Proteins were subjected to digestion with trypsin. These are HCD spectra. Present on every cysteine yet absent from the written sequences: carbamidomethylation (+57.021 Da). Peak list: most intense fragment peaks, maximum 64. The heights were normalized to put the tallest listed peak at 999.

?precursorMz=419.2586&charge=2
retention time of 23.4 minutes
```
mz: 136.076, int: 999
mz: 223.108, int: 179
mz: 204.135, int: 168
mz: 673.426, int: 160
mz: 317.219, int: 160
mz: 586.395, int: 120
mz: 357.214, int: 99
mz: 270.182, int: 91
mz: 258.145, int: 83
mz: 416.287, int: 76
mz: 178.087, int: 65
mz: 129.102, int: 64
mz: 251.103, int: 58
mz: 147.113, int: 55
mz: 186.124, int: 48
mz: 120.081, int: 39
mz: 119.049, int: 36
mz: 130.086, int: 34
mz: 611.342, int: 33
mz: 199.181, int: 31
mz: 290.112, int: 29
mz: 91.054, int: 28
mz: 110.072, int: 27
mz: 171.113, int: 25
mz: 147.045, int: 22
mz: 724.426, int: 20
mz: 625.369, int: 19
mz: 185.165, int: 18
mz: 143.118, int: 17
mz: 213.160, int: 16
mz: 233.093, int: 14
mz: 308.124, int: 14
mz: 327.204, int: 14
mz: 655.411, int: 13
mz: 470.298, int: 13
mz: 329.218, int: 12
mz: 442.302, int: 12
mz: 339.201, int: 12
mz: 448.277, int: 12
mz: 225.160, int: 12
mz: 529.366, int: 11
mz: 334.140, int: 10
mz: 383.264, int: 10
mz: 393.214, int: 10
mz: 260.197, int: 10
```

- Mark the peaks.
  147.113	y1 +K
260.197	y2 +L
448.277	y4 +ST
611.342	y5 +Y
724.426	y6 +L
129.102	y1-H2O
130.086	y1-NH3
199.181	a2
136.076	Y immonium

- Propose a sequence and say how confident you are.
  ILYSTLK
Reliability: 98%
Likely also present: YSGIVIGK (2+), giving y2 204.135, b2 251.103, b3 308.124, y3 317.219, y4 416.287, y6 586.395, y7 673.426